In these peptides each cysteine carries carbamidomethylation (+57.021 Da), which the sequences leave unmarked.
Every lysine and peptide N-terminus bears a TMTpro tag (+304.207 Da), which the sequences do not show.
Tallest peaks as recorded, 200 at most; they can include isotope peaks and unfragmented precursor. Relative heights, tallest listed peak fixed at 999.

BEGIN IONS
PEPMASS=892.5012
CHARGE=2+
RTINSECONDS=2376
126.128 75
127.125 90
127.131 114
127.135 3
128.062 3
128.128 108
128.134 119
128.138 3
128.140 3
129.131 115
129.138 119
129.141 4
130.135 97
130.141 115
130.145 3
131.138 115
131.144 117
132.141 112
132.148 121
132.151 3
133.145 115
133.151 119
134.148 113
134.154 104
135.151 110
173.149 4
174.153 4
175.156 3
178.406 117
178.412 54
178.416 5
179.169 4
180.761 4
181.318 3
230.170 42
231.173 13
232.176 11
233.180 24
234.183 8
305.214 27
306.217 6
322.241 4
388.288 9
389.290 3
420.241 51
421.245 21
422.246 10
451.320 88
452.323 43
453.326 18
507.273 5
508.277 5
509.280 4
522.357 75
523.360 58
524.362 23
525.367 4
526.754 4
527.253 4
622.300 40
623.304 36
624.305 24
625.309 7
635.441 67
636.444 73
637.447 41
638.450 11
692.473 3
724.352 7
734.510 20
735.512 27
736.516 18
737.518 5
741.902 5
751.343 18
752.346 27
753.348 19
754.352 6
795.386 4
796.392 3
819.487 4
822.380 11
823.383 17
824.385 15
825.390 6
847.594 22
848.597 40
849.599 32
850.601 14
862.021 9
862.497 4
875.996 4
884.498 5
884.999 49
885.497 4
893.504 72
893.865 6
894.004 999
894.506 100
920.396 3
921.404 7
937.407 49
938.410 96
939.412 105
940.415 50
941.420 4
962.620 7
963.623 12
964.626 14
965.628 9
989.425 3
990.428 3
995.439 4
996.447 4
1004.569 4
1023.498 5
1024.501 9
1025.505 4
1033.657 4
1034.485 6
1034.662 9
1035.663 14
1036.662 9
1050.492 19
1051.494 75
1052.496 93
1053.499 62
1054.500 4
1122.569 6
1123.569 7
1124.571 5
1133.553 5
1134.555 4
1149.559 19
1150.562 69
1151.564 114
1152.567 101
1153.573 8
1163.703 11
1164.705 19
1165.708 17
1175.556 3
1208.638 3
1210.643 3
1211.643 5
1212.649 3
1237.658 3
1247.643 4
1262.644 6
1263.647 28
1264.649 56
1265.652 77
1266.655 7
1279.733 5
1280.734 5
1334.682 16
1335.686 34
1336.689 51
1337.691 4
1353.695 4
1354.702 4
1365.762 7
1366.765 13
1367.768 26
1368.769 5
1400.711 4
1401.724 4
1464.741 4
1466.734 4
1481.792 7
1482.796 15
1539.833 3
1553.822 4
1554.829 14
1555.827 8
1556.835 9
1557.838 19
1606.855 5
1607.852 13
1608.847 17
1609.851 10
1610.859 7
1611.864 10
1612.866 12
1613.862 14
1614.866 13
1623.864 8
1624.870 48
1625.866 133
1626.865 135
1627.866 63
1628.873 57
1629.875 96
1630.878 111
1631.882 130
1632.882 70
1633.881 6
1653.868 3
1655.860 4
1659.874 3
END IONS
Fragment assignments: 451.32 -> y1 +K | 522.36 -> y2 +A | 635.44 -> y3 +L | 734.51 -> y4 +V | 847.59 -> y5 +L | 962.62 -> y6 +D | 1033.66 -> y7 +A | 420.24 -> b1 +D | 507.27 -> b2 +S | 622.30 -> b3 +D | 751.34 -> b4 +E | 822.38 -> b5 +A | 937.41 -> b6 +D | 1050.49 -> b7 +L | 1149.56 -> b8 +V | 1262.64 -> b9 +L | 305.21 -> tag ion | 126.13 -> reporter | 127.13 -> reporter | 127.13 -> reporter | 127.14 -> reporter | 128.13 -> reporter | 128.13 -> reporter | 128.14 -> reporter | 128.14 -> reporter | 129.13 -> reporter | 129.14 -> reporter | 129.14 -> reporter | 130.14 -> reporter | 130.14 -> reporter | 130.15 -> reporter | 131.14 -> reporter | 131.14 -> reporter | 132.14 -> reporter | 132.15 -> reporter | 132.15 -> reporter | 133.15 -> reporter | 133.15 -> reporter | 134.15 -> reporter | 134.15 -> reporter | 135.15 -> reporter | 306.22 -> tag ion 13C | 421.25 -> b1 13C | 422.25 -> b1 13C2 | 452.32 -> y1 13C | 453.33 -> y1 13C2
Peptide: DSDEADLVLAK
Confidence: 99%
Modifications: only the fixed ones; Formula: C65[13C]14H132N14[15N]4O27; Calculated monoisotopic mass: 1782.9860 Da; Error: +1.0 ppm; Neutral mass: 1782.988 Da; Stretches of unproven order: none

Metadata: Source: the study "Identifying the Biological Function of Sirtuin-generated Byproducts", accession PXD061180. Origin (species): Homo sapiens. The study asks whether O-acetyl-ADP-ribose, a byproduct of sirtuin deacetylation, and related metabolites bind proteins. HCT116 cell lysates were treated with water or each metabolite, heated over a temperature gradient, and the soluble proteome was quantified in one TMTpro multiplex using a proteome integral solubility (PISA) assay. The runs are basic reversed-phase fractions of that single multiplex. The sample: strain: HCT116; material: cell lysate; extract: soluble fraction after 48-58 °C heat gradient; multiplexed treatments: water control, O-acetyl-ADP-ribose, ADP-ribose, nicotinamide, NAD, AMP (1 mM each). Digested with trypsin. Fragmentation by HCD; spectra measured on Orbitrap Fusion Lumos.